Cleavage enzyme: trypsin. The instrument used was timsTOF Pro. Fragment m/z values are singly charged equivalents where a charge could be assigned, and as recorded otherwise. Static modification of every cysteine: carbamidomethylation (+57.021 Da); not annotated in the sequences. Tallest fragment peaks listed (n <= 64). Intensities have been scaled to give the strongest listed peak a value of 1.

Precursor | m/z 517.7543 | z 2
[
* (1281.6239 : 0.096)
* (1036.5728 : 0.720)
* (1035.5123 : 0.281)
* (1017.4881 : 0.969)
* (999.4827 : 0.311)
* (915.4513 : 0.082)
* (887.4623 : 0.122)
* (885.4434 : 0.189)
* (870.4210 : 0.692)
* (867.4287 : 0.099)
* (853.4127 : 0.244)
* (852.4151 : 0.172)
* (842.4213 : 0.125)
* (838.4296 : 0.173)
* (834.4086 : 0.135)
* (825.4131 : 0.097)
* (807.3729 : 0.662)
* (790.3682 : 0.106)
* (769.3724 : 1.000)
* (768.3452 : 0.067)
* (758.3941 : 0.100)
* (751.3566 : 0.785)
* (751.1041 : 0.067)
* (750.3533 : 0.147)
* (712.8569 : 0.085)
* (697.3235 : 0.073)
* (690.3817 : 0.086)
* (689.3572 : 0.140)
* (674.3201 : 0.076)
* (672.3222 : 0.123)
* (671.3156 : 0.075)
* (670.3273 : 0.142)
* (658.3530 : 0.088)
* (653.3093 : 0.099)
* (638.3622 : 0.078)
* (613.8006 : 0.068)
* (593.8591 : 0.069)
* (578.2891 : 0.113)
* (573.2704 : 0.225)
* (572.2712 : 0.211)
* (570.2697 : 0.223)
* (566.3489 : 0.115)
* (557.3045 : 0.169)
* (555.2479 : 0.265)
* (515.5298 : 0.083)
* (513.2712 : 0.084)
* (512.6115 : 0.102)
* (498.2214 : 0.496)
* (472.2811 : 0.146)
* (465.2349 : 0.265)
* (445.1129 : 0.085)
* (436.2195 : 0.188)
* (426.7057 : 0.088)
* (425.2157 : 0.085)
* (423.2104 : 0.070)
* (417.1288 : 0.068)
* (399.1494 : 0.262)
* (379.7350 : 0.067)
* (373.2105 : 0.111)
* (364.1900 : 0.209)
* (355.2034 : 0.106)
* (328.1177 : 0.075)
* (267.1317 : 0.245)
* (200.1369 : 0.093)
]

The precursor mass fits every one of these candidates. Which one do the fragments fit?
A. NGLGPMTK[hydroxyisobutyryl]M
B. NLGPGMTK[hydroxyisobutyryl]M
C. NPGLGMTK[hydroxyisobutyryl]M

B fits best. Matched b and y ions by option: 6 for A, 8 for B and 6 for C.

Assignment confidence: 0.90
Fragment ions:
807.3729: y7
465.2349: y3
570.2697: b6
364.1900: y2
885.4434: b8
750.3533: y6
867.4287: b8-H2O
653.3093: y5
200.1369: a2
671.3156: b7